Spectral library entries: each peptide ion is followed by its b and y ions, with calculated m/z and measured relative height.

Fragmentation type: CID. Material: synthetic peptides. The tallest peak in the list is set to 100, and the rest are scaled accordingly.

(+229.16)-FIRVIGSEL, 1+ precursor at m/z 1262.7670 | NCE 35
377.239 8 b1
490.323 11 b2
646.424 17 b3
745.492 7 b4
773.452 5 y7
858.576 7 b5
886.536 6 y8
915.598 15 b6
1002.630 12 b7
1131.672 100 b8

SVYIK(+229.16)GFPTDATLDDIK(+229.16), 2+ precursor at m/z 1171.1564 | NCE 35
376.276 27 y1
463.255 3 b4
489.360 71 y2
560.308 8 y8^2+
561.331 5 b8^2+
604.387 39 y3
610.832 10 y9^2+
611.855 4 b9^2+
659.359 4 y10^2+
669.369 3 b10^2+
704.887 4 b11^2+
719.414 20 y4
732.893 9 y11^2+
755.411 7 b12^2+
761.404 4 y12^2+
811.953 4 b13^2+
820.513 34 b5
832.498 8 y5
869.467 6 b14^2+
877.534 19 b6
926.980 26 b15^2+
933.545 17 y6
940.032 19 y13^2+
983.522 15 b16^2+
996.575 21 y14^2+
1004.583 80 y7
1024.603 52 b7
1078.106 15 y15^2+
1119.609 23 y8
1121.656 27 b8
1127.640 46 y16^2+
1220.657 13 y9
1222.703 7 b9
1317.710 100 y10
1337.730 33 b10
1408.767 5 b11
1464.778 13 y11
1509.815 8 b12
1521.800 43 y12
1622.899 2 b13
1737.926 19 b14
1852.953 24 b15
1966.037 13 b16

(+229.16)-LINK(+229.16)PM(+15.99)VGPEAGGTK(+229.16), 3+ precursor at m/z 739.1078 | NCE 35
464.323 67 b4^2+
586.367 67 b6^2+
591.366 100 y4
635.901 100 b7^2+
662.403 67 y5
664.412 100 b8^2+
777.460 100 b10^2+
812.978 67 b11^2+
880.492 67 y13^2+
888.499 67 y7
927.639 33 b4
937.034 67 y14^2+
945.520 100 y8

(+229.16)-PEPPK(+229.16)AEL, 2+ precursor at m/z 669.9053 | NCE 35
442.276 4 y6^2+
456.266 78 b2
504.318 12 b5^2+
539.837 16 b6^2+
553.318 3 b3
604.358 49 b7^2+
689.440 3 y4
786.492 5 y5
883.545 100 y6
1012.588 2 y7

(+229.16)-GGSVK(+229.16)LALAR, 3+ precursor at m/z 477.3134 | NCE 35
175.119 26 y1
246.156 3 y2
287.192 2 b1
344.213 1 b2
359.240 4 y3
430.277 9 y4
431.245 6 b3
444.289 37 b5^2+
450.813 8 y6^2+
500.831 38 b6^2+
530.314 4 b4
536.350 83 b7^2+
543.361 6 y5
572.374 11 y9^2+
592.892 86 b8^2+
628.411 100 b9^2+